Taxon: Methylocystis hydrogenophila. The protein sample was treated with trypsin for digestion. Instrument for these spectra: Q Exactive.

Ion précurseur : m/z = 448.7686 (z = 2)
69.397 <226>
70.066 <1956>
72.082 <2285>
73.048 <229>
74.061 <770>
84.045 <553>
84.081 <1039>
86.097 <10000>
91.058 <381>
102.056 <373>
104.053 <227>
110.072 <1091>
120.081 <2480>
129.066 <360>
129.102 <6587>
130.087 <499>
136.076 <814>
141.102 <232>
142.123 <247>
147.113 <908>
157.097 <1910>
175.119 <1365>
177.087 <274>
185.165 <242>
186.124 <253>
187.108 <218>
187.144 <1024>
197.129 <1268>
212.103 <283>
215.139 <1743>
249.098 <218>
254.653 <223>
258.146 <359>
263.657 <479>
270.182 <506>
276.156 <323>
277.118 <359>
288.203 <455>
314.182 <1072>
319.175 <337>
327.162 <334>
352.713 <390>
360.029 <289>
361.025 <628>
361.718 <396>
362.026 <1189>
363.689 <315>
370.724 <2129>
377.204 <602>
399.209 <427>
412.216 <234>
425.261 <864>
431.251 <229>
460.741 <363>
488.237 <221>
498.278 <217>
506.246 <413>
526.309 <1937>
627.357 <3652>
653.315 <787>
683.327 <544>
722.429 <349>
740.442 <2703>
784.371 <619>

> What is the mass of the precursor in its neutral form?
Using (m/z − 1.00728) × 2, the mass is 895.523 Da.

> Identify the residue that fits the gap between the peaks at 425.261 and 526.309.
Gap of 101.048 observed, consistent with residue mass 101.048 for threonine (T).

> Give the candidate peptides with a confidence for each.
  GVLTTHLR (confidence 99%)

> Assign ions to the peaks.
ion	m/z
y1	175.119
y2	288.203
y3	425.261
y4	526.309
y4++	263.657
y5	627.357
y5++	314.182
y6	740.442
y6++	370.724
b2	157.097
b3	270.182
y4-H2O++	254.653
a2	129.102
internal-LT-CO	187.144
internal-LT-H2O	197.129
internal-LT	215.139
imm. V	72.082
imm. T	74.061
imm. L/I	86.097
imm. H	110.072

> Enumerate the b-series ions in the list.
b2 and b3.

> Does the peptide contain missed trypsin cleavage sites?
The peptide contains none.